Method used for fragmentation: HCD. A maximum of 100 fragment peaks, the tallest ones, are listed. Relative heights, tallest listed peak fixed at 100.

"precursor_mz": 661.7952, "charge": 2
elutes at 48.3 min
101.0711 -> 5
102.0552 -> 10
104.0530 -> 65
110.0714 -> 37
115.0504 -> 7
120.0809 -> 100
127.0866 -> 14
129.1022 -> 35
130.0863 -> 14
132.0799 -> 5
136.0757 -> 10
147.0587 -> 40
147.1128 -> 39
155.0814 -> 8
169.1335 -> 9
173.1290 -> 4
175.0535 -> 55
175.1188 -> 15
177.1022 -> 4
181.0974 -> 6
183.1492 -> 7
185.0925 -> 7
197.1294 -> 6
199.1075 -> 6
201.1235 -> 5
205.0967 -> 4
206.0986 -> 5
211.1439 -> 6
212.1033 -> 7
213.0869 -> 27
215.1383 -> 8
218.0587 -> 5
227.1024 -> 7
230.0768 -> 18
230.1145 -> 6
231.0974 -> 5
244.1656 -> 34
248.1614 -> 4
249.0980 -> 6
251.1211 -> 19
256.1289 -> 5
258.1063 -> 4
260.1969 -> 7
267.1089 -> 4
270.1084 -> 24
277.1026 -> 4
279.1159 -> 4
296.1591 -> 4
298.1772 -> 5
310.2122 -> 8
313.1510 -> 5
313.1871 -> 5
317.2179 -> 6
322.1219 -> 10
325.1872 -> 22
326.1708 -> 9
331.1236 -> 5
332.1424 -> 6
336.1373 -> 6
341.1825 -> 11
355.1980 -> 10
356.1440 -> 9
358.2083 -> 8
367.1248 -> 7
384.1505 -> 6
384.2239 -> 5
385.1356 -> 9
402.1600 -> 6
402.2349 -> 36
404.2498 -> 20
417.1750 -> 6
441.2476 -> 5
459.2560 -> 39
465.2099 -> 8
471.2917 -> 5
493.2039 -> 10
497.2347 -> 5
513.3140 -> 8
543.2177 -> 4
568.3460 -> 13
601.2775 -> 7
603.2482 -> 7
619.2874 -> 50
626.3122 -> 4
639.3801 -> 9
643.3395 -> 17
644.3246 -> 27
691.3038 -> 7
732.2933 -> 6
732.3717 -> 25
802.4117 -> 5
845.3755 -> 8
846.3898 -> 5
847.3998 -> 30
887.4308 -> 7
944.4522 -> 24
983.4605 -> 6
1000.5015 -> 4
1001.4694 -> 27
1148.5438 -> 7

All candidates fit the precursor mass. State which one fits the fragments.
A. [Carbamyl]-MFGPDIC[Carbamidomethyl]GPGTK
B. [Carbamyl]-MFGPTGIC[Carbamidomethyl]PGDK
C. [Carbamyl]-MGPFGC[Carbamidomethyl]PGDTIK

A
Matched b and y ions by option: 12 for A, 7 for B and 5 for C.

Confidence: confident, 99%
Peak labels: [(120.0809, "imm(F)"), (104.0530, "imm(M)"), (175.0535, "b1"), (619.2874, "y6"), (147.0587, "a1"), (459.2560, "y5"), (147.1128, "y1"), (402.2349, "y4"), (129.1022, "y1-H2O"), (847.3998, "y8"), (1001.4694, "y10"), (213.0869, "int(PD)"), (732.3717, "y7"), (944.4522, "y9"), (270.1084, "int(GPD)"), (127.0866, "int(GP-CO)"), (130.0863, "y1-NH3"), (322.1219, "b2"), (326.1708, "int(PDI)"), (155.0814, "int(GP)"), (212.1033, "int(GPG)"), (601.2775, "y6-H2O"), (185.0925, "int(PD-CO)"), (1148.5438, "y11"), (417.1750, "int(FGPD)"), (983.4605, "y10-H2O"), (441.2476, "y5-H2O"), (218.0587, "int(C[Carbamidomethyl]G)"), (256.1289, "int(PGT)"), (313.1510, "int(GPGT)"), (384.2239, "y4-H2O"), (177.1022, "int(FG-CO)"), (205.0967, "int(FG)"), (248.1614, "y2")]